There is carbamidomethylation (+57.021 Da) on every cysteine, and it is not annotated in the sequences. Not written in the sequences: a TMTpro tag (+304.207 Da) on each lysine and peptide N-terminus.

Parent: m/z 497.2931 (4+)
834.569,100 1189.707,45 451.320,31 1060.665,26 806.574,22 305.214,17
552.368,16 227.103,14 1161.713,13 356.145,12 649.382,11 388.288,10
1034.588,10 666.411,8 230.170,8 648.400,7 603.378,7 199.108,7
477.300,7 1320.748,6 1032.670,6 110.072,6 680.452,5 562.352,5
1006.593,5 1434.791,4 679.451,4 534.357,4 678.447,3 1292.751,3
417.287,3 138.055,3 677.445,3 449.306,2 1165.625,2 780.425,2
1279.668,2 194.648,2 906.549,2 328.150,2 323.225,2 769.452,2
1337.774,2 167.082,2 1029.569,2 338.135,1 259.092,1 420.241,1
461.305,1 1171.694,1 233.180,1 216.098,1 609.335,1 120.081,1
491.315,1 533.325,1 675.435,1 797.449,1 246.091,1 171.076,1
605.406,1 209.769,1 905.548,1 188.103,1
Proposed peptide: PKPEEMNTK (very strong)
Formula: C69[13C]21H151N15[15N]6O25S
Backbone bonds with an ion: 6 of 8
Protein match: Calglandulin (MYL4, A0A9F2NPL7)
Position in protein: 97-105
Organism: Python bivittatus
Ion assignments:
- int(NT-CO), 188.10
- int(PE-CO), 199.11
- int(NT), 216.10
- int(PE), 227.10
- int(MN), 246.09
- int(EE), 259.09
- tag ion, 305.21
- int(PEE-H2O), 338.14
- int(PEE), 356.15
- y1, 451.32
- y2-H2O, 534.36
- y2, 552.37
- y3-H2O, 648.40
- y3-NH3, 649.38
- y3, 666.41
- y4-NH3, 780.43
- y4, 797.45
- a2, 806.57
- b2, 834.57
- a4, 1032.67
- b4, 1060.67
- a5, 1161.71
- b5-H2O, 1171.69
- b5, 1189.71
- a6, 1292.75
- b6, 1320.75
- b7, 1434.79

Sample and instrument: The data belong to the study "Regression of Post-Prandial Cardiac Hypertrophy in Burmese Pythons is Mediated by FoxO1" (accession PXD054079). Organism: Python bivittatus. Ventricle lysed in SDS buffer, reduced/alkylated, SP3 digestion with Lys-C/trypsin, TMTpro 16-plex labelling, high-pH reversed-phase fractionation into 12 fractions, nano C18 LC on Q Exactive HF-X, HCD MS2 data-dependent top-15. Conditions of this sample: material: heart ventricle tissue; mixed: pooled feeding timepoints (TMT multiplex). Proteins were proteolysed with trypsin. The peptides were measured on Q Exactive HF-X. These are deconvoluted peaks, so an ion of higher charge, the precursor included, can appear at its 1+ m/z.